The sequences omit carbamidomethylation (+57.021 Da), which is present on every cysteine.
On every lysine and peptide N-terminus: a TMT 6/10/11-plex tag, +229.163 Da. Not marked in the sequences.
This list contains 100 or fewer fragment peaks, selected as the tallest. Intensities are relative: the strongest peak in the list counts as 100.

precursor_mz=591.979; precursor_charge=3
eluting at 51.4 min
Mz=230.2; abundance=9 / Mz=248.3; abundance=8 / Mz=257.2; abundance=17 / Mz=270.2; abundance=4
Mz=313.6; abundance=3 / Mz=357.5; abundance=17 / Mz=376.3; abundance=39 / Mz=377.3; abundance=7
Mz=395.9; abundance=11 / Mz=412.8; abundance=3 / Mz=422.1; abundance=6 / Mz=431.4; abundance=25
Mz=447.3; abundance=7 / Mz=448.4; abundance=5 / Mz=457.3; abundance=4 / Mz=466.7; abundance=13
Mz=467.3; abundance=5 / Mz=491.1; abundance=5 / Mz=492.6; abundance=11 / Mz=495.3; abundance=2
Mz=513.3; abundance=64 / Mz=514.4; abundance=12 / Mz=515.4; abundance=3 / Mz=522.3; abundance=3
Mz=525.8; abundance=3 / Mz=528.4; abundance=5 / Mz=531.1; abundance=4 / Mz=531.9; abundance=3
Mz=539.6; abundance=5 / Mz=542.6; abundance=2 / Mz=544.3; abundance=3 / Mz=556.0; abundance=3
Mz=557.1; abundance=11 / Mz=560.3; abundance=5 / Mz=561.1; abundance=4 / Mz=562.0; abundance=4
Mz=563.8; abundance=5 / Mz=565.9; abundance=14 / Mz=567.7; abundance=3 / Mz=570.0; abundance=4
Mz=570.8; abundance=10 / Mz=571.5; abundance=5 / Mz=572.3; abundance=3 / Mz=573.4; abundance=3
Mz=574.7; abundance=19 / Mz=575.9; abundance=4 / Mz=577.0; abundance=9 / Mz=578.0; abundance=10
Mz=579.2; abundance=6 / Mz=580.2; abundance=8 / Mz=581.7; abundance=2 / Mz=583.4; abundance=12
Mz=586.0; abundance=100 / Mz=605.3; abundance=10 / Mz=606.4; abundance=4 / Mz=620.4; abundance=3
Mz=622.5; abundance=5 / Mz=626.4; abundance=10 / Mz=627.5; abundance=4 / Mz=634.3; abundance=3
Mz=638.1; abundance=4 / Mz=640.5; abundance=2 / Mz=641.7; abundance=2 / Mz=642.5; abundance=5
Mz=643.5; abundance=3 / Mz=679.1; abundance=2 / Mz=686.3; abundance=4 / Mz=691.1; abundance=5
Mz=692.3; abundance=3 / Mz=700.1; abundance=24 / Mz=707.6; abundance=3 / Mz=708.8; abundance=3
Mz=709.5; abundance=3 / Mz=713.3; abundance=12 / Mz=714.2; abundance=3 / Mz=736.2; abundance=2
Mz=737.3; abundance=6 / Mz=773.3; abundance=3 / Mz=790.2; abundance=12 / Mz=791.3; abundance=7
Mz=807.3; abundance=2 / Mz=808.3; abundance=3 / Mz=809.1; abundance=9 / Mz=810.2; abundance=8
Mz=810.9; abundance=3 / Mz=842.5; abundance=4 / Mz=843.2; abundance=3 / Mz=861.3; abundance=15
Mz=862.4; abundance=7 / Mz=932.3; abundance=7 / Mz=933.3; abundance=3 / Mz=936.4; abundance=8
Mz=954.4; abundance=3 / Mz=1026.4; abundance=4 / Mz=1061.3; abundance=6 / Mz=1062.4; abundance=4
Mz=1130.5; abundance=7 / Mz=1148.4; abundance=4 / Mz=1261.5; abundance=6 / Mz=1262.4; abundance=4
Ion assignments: [(376.3, "y1"), (513.3, "y2"), (257.2, "y2²⁺"), (626.4, "y3"), (713.3, "y4"), (357.5, "y4²⁺"), (842.5, "y5"), (492.6, "y7²⁺"), (557.1, "y8²⁺"), (605.3, "b3"), (790.2, "b5"), (395.9, "b5²⁺"), (861.3, "b6"), (431.4, "b6²⁺"), (932.3, "b7"), (466.7, "b7²⁺"), (1061.3, "b8"), (1148.4, "b9"), (574.7, "b9²⁺"), (1261.5, "b10"), (700.1, "b11²⁺"), (565.9, "b9-H2O²⁺"), (377.3, "y1 isotope"), (514.4, "y2 isotope"), (606.4, "b3 isotope"), (627.5, "y3 isotope"), (714.2, "y4 isotope"), (791.3, "b5 isotope"), (862.4, "b6 isotope"), (933.3, "b7 isotope"), (1062.4, "b8 isotope"), (1262.4, "b10 isotope")]
Peptide candidates:
#1 MEDGQAAESLHK: confident, 99%
Matched intensity: 50%
Cleavages seen: 9 of 11
Source protein: Neurofibromin (Nf1, Q04690)
Position in protein: 801-812

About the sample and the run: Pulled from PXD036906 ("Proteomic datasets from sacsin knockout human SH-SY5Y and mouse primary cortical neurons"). Sampled organism(s): Mus musculus. Enzymatic digestion was performed using trypsin. Fragmentation type: CID. Fragments were measured at unit resolution, so match them within 0.5 m/z.